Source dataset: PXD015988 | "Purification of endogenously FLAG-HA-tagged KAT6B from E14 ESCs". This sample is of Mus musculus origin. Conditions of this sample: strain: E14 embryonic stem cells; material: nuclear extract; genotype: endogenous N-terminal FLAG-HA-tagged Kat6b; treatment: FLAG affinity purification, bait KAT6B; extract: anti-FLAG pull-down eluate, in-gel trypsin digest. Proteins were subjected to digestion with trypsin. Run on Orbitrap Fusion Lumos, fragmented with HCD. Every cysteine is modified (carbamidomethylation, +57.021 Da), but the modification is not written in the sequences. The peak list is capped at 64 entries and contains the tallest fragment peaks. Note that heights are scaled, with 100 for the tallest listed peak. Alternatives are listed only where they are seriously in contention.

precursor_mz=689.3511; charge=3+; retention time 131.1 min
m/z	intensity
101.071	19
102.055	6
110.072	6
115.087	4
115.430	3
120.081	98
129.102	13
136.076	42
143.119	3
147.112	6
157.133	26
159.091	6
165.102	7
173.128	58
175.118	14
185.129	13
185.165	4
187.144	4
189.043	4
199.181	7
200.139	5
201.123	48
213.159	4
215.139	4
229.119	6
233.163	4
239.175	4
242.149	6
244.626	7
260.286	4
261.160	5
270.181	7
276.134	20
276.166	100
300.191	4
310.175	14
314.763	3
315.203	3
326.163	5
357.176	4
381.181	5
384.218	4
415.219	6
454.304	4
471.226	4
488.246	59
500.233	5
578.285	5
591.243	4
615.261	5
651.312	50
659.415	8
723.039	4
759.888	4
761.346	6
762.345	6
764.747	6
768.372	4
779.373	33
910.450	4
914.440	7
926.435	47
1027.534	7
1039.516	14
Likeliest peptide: SLVDLQEELLFQYPDTR 0.99
Mods: none | Theoretical neutral mass: 2065.0368 Da | Intensity explained: 79% | Cleavages seen: 11 of 16 | Protein: Protein AATF (Aatf, Q9JKX4) | Measured neutral mass: 2065.031 Da | Residues the ladder does not order: S1-L2, L5-E8, P14-D15
Assignments: 101.071 (immonium Q); 102.055 (immonium E); 120.081 (immonium F); 136.076 (immonium Y); 173.128 (a2+); 175.118 (y1+); 185.165 (internal LV-CO); 201.123 (b2+); 213.159 (internal LV); 229.119 (internal DL); 233.163 (internal LF-CO); 242.149 (internal LQ); 244.626 (y4++); 261.160 (internal LF); 276.134 (internal FQ); 276.166 (y2+); 300.191 (b3+); 326.163 (y5++); 357.176 (internal DLQ); 381.181 (y6-H2O++); 415.219 (b4+); 471.226 (y4-NH3+); 488.246 (y4+); 500.233 (internal LQEE); 651.312 (y5+); 761.346 (y6-H2O+); 762.345 (y6-NH3+); 768.372 (b7-NH3+); 779.373 (y6+); 914.440 (b8+); 926.435 (y7+); 1027.534 (b9+); 1039.516 (y8+)